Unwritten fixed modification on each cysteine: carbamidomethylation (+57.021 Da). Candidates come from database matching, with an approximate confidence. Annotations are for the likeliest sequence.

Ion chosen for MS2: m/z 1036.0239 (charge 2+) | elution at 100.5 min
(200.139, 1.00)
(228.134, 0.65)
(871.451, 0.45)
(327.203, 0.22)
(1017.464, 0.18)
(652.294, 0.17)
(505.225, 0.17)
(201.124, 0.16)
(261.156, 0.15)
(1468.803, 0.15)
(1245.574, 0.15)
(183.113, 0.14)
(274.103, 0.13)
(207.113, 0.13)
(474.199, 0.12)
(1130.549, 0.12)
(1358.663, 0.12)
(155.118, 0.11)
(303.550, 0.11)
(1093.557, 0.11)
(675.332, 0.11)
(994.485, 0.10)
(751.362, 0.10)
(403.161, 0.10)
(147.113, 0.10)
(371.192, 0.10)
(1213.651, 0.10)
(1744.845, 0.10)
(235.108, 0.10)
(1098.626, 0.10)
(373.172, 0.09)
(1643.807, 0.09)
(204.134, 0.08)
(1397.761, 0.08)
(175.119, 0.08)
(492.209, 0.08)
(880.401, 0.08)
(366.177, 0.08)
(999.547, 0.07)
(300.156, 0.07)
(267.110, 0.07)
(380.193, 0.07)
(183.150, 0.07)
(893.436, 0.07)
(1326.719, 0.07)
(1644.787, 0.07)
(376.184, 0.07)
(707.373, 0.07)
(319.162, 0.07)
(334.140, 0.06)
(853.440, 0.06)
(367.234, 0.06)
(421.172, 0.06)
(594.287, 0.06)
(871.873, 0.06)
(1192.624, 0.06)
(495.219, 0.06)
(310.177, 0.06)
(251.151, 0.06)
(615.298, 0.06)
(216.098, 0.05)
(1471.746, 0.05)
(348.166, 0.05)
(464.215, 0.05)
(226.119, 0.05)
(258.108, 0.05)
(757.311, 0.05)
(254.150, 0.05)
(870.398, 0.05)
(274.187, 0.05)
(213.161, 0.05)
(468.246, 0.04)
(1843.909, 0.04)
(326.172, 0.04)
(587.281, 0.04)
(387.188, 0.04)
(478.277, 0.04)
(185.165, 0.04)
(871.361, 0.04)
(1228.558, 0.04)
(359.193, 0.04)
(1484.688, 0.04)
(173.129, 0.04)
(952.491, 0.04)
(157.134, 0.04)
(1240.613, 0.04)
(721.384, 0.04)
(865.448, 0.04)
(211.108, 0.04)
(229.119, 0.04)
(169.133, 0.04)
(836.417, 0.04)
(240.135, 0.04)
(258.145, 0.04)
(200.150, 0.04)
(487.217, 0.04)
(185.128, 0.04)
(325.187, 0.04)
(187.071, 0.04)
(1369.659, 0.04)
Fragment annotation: {"y1": 147.11, "y2": 261.16, "y3": 376.18, "y4": 505.23, "y5": 652.29, "y6": 751.36, "y7": 880.40, "y8": 1017.46, "y9": 1130.55, "y10": 1245.57, "y11": 1358.66, "y12": 1471.75, "y15": 1744.85, "y16": 1843.91, "b2": 228.13, "b3": 327.20, "y4-H2O": 487.22, "y10-NH3": 1228.56, "b2-NH3": 211.11, "b3-NH3": 310.18, "b5-NH3": 468.25, "a2": 200.14, "VT-CO internal": 173.13, "VT-H2O internal": 183.11, "IV-CO internal": 185.17, "VT internal": 201.12, "IV internal": 213.16, "DI internal": 229.12, "VTG-H2O internal": 240.14, "LH internal": 251.15, "VTG internal": 258.15, "HE internal": 267.11, "TGD internal": 274.10, "DLH internal": 366.18, "VTGD internal": 373.17, "LHE internal": 380.19, "TGDI internal": 387.19, "DLHE internal": 495.22}
Plausible peptides:
- NIVTGDILDLHEVFEDNK, probability 0.99
Precursor error: +3.0 ppm
Explained intensity: 52%
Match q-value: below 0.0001
Measured neutral mass: 2070.033 Da
Order not shown by the fragments: N1-I2, T4-D6

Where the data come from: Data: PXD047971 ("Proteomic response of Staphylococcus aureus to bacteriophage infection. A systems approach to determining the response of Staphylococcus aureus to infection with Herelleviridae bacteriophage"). The sample material stems from Staphylococcus aureus. The study asks how a phage-resistant clinical Staphylococcus aureus strain of sequence type 239 responds to infection with a Herelleviridae phage. Exponential cultures were either infected with phage vB_SauM-515A1 at MOI 10 or left uninfected for 30 min, in three biological replicates, and analysed by proteomics alongside transcriptomics. The sample: strain: SA191REV (sequence type 239); material: cells; medium: LB. Digested with trypsin. The instrument in this experiment was Q Exactive HF.